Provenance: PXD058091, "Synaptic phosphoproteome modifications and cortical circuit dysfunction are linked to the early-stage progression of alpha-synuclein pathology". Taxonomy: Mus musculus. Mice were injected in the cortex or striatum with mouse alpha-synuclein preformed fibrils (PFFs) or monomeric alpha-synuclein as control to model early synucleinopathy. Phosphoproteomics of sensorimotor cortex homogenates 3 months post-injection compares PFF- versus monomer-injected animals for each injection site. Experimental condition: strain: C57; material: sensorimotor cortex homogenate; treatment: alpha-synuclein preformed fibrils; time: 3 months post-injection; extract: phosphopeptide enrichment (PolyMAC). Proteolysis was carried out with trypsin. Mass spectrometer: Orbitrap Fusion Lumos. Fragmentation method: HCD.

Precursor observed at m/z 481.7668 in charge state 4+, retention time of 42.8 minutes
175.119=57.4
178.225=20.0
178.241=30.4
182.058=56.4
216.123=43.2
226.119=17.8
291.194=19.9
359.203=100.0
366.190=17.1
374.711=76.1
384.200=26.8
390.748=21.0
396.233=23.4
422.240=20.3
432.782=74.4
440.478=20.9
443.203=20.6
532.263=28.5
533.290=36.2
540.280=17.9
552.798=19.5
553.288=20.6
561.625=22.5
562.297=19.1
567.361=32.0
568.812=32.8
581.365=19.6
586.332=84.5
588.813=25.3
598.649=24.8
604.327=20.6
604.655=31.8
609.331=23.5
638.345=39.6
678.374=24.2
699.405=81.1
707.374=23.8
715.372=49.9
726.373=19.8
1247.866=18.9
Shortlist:
1. IKVDNHLFNKENLPSR (prob. 0.99)
Modified residues: none
Elemental formula: C85H138N26O25
Calculated monoisotopic mass: 1923.0326 Da
Mass error: +2.8 ppm
Intensity explained: 34%
Protein: Phosphatidylinositol 5-phosphate 4-kinase type-2 beta (Pip4k2b, Q80XI4)
Position in protein: 77-92
Species: Mus musculus
Neutral mass: 1923.038 Da
Peak labels:
359.20,y3
586.33,y5
175.12,y1
715.37,y6
707.37,b6
609.33,y10(2+)
561.63,y14(3+)
553.29,b5-17
604.33,y15(3+)
422.24,y7(2+)
726.37,y12-17(2+)
552.80,y9(2+)